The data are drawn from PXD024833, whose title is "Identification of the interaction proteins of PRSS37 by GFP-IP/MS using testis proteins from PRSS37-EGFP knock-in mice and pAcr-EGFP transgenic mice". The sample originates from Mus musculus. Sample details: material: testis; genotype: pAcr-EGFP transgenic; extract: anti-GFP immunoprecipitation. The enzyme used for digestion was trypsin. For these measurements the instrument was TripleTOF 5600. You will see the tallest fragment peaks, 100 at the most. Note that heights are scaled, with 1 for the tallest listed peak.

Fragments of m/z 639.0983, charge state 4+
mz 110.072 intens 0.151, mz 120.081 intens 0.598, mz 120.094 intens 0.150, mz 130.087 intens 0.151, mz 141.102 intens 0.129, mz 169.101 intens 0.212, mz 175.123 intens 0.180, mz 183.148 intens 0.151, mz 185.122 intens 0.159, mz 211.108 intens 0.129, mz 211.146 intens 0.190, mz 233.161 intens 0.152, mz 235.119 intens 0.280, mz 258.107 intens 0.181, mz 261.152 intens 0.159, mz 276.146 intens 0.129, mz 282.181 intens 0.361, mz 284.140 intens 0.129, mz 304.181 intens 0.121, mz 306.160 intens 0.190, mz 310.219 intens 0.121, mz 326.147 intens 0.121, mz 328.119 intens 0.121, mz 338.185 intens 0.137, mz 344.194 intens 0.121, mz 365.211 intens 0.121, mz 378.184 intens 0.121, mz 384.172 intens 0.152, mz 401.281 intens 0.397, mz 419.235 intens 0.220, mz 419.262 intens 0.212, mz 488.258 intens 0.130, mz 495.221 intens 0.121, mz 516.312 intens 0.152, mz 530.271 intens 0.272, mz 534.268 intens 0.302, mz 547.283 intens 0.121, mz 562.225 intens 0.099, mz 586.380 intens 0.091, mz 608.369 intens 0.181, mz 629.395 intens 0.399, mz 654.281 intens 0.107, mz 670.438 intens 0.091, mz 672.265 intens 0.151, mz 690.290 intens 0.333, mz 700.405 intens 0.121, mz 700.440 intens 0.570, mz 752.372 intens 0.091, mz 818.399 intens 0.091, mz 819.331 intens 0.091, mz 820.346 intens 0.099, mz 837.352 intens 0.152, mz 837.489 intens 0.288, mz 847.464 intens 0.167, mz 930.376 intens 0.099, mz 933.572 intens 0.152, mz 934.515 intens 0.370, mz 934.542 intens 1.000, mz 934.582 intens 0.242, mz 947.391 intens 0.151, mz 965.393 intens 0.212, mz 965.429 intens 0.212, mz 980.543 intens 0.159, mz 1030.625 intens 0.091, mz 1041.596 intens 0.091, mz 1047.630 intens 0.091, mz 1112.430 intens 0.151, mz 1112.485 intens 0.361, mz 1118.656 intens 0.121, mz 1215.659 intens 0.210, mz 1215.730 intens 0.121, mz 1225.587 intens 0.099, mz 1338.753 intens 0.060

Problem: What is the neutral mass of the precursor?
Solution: 2552.364 Da, the result of (m/z minus 1.00728) times 4.

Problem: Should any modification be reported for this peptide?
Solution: Yes. On the peptide: carbamidomethylation on C6.

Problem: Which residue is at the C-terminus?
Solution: Arginine (R)

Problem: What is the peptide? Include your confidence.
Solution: KGSQEC(cam)FQFILPALPHAIDLLR [0.99]

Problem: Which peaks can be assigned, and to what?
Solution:
110.07 → Imm-H
120.08 → Imm-F
183.15 → int(LP-CO)
211.15 → int(LP)
235.12 → int(PH)
258.11 → int(QE)
282.18 → int(LPA)
401.28 → y3
516.31 → y4
534.27 → int(PHAID)
608.37 → y11^2
629.40 → y5
672.27 → b6-H2O
690.29 → b6
700.44 → y6
819.33 → b7-H2O
820.35 → b7-NH3
837.35 → b7
837.49 → y7
934.54 → y8
947.39 → b8-H2O
965.43 → b8
1030.63 → y9-NH3
1047.63 → y9
1112.49 → b9
1118.66 → y10
1215.73 → y11
1225.59 → b10

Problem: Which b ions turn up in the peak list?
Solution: b6, b7, b8, b9 and b10.

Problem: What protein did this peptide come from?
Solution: Gephyrin (Gphn, Q8BUV3), residues 149 to 170.